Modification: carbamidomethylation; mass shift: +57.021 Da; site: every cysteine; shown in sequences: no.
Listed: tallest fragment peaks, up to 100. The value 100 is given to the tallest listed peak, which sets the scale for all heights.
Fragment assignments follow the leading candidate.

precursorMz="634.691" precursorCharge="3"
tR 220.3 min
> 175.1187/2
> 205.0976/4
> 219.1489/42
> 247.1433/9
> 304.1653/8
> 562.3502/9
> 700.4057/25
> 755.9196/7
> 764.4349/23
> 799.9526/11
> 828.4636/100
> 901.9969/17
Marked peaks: 175.1187 [y1 +R], 562.3502 [y10 2+], 700.4057 [y12 2+ +EF], 764.4349 [y13 2+ +Q], 799.9526 [y14 2+ +A], 828.4636 [y15 2+ +G], 901.9969 [y16 2+ +F], 247.1433 [b2 +VF], 304.1653 [b3 +G], 755.9196 [y13-NH3 2+], 219.1489 [a2], 205.0976 [internal FG]
Proposed peptides:
- VFGAQEFGLEVLALRPR | good
PTMs: none | Bonds covered: 7 of 16 | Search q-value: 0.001 | From protein: 3-beta hydroxysteroid dehydrogenase/isomerase family protein (PP_0918, Q88PD2) | Stretches of unproven order: E6-F7, G8-P16

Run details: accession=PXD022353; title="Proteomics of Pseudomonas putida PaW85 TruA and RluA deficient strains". The material is from Pseudomonas putida KT2440. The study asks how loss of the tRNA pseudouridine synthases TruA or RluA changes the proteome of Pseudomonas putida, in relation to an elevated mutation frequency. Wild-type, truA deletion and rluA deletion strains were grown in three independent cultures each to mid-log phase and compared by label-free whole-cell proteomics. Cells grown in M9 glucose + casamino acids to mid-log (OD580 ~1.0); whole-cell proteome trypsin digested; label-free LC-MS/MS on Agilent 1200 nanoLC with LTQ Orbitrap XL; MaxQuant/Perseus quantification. Sample conditions: strain: PaW85 (KT2440 isogenic); material: whole cells; genotype: truA deletion; medium: M9 glucose + casamino acids; time: mid-log phase. The digestion used trypsin. What were the spectra measured on? LTQ Orbitrap XL.